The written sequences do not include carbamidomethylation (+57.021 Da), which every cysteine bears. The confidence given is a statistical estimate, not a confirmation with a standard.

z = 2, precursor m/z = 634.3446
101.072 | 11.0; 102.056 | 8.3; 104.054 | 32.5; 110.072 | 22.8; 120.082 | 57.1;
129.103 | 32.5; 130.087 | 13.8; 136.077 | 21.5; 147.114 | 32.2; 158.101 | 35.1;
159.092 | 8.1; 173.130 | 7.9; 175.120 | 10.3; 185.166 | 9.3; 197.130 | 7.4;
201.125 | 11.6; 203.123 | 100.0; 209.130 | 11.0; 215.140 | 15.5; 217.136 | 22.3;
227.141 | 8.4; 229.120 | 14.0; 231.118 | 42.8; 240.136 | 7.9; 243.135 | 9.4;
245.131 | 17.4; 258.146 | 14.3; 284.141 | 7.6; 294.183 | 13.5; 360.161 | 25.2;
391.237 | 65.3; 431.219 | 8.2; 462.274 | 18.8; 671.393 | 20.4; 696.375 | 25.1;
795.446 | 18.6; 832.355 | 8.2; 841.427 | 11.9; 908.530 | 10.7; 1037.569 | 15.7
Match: MVELVSFAPFK
Conf.: confident
Alternative assignments: none found
Monoisotopic mass: 1266.6682 Da
Error: +5.1 ppm
Intensity explained: 72%
Backbone bonds with an ion: 8 of 10
Explained peaks:
- 102.06: immonium E
- 104.05: immonium M
- 120.08: immonium F
- 129.10: y1-H2O+
- 130.09: y1-NH3+
- 147.11: y1+
- 201.13: internal VE-CO
- 203.12: a2+
- 215.14: internal EL-CO
- 217.14: internal PF-CO
- 229.12: internal VE
- 231.12: b2+
- 243.14: internal EL
- 245.13: internal PF
- 294.18: y2+
- 360.16: b3+
- 391.24: y3+
- 462.27: y4+
- 696.38: y6+
- 795.45: y7+
- 908.53: y8+
- 1037.57: y9+

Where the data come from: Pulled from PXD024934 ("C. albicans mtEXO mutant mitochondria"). The specimen is from Candida albicans. Sample details: material: isolated mitochondria; extract: FASP trypsin digest. Proteins were digested with trypsin. How were the spectra acquired? On LTQ Orbitrap Elite, using HCD.